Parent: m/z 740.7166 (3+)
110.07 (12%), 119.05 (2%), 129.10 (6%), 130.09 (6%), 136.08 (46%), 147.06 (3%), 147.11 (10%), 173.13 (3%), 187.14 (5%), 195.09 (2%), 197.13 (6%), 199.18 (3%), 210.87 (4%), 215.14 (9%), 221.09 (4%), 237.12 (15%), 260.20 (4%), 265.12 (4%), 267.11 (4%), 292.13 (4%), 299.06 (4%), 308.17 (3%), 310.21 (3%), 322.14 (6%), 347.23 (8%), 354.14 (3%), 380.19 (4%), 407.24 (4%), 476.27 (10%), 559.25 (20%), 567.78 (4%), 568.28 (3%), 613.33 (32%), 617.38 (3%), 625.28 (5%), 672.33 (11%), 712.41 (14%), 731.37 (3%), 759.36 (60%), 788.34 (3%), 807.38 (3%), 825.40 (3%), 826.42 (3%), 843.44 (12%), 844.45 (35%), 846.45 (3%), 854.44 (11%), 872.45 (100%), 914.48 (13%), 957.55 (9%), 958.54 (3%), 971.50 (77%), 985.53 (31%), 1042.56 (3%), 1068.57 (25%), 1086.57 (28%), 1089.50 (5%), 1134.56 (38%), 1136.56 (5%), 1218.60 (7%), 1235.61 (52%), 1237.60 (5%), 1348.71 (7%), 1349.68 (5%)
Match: REGTDLSIITYGAMVHESLK
Match probability: 99%
Modified residues: none
Molecular formula: C96H158N26O32S
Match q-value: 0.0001
Organism: Bacillus subtilis
Fragment matches: 110.07 is imm. H | 129.10 is y1-H2O | 130.09 is y1-NH3 | 136.08 is imm. Y | 147.11 is y1 | 187.14 is int. IT-CO | 197.13 is int. IT-H2O | 215.14 is int. IT | 221.09 is int. YG | 237.12 is int. TY-CO | 260.20 is y2 | 265.12 is int. TY | 267.11 is int. HE | 292.13 is int. YGA | 322.14 is int. TYG | 347.23 is y3 | 354.14 is int. HES | 380.19 is b7^2+ | 476.27 is y4 | 559.25 is b5 | 567.78 is y10^2+ | 613.33 is y5 | 672.33 is b6 | 712.41 is y6 | 731.37 is a7 | 759.36 is b7 | 843.44 is y7 | 844.45 is a8 | 854.44 is b8-H2O | 872.45 is b8 | 914.48 is y8 | 971.50 is y9 | 985.53 is b9 | 1068.57 is b10-H2O | 1086.57 is b10 | 1134.56 is y10 | 1235.61 is y11 | 1348.71 is y12

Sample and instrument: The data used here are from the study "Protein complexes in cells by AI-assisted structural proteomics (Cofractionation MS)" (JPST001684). Sampled organism(s): Bacillus subtilis subsp. subtilis str. 168. Sample details: strain: 168. Digested with trypsin. The spectra were recorded on Q Exactive.